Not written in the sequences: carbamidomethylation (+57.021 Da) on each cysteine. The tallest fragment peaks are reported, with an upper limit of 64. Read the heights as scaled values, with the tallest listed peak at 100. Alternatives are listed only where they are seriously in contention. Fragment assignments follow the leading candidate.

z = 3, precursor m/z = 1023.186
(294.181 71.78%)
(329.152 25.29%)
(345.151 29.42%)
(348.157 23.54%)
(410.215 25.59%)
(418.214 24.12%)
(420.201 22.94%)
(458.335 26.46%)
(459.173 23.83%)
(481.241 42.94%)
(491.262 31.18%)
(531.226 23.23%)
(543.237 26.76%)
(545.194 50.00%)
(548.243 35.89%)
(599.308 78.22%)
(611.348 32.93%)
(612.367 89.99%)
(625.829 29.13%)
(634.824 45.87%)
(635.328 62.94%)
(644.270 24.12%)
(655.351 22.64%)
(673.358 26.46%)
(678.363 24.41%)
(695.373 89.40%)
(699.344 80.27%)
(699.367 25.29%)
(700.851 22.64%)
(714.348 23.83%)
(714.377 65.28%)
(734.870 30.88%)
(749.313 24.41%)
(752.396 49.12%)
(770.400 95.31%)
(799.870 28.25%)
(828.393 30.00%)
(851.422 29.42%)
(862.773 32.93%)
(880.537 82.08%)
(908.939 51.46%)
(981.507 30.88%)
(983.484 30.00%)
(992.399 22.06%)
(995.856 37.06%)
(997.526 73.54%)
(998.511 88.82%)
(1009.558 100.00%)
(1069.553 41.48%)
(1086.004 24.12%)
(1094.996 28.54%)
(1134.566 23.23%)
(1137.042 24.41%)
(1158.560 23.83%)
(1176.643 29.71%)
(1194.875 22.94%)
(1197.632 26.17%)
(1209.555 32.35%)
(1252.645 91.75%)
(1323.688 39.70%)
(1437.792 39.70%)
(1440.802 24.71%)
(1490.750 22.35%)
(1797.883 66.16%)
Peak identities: 294.181 y2, 348.157 SM(ox)I internal, 481.241 b6-H2O, 611.348 y5, 695.373 b8-H2O, 752.396 b9-H2O, 770.400 b9, 880.537 y8, 998.511 b11, 1009.558 y9, 1069.553 b12, 1197.632 b13, 1252.645 y11, 1323.688 y12, 1797.883 b19-H2O
Candidates, best first:
1. TGPAATTLGEVAQAESM(ox)IAENEVAVIGFFK | 90%
Modified residues: oxidation on M17 | Elemental formula: C135H215N33O46S | Intensity explained: 36% | Backbone bonds with an ion: 10 of 29 | Measured neutral mass: 3066.536 Da | Order not fixed by the main ion series: T1-G9, E10-V11, A14-I18, E20-N21, V23-V25, I26-F28, F29-K30

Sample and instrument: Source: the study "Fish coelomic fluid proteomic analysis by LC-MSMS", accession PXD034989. The digest was prepared with trypsin. The instrument in this experiment was timsTOF Pro.